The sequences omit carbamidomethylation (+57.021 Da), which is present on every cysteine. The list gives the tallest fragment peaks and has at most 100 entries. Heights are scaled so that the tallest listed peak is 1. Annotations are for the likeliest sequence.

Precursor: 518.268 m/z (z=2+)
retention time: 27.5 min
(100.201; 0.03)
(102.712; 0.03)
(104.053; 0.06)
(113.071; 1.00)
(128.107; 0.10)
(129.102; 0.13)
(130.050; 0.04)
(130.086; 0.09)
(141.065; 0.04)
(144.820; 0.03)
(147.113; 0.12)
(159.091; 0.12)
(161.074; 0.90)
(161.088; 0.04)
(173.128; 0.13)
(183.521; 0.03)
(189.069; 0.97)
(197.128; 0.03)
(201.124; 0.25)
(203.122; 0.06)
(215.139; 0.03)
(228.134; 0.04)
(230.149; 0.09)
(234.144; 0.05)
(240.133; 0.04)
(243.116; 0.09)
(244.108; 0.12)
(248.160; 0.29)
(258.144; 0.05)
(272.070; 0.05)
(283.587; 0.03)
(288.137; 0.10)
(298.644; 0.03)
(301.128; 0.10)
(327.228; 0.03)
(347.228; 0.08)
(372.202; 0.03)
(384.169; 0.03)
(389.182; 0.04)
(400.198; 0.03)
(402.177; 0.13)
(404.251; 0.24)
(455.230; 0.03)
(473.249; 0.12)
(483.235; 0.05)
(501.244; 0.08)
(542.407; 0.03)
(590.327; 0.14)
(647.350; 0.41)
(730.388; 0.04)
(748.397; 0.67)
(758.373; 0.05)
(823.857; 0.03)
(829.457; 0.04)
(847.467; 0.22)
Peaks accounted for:
y1 +K	147.113
y2 +T	248.160
y3 +V	347.228
y4 +G	404.251
y5 +W	590.327
y6 +G	647.350
y7 +T	748.397
y8 +V	847.467
b2 +GM	189.069
b3 +V	288.137
b4 +T	389.182
y1-H2O	129.102
y1-NH3	130.086
y2-H2O	230.149
y7-H2O	730.388
y8-H2O	829.457
a2	161.074
int. VT-CO	173.128
int. VT	201.124
int. VTG-H2O	240.133
int. GW	244.108
int. VTG	258.144
int. GWG	301.128
int. GWGV	400.198
int. TGWG	402.177
imm M	104.053
imm W	159.091
Candidate: GMVTGWGVTK
Confidence: 99%
Close rivals: nothing close
Formula: C46H74N12O13S; Backbone bonds with an ion: 8 of 9; Measured neutral mass: 1034.521 Da

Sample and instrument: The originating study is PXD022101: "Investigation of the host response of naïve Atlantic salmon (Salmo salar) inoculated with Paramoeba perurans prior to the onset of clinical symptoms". Species sampled: Salmo salar. Experimental condition: material: blood serum. Proteins were subjected to digestion with trypsin. Instrument: Q Exactive; fragmentation: HCD.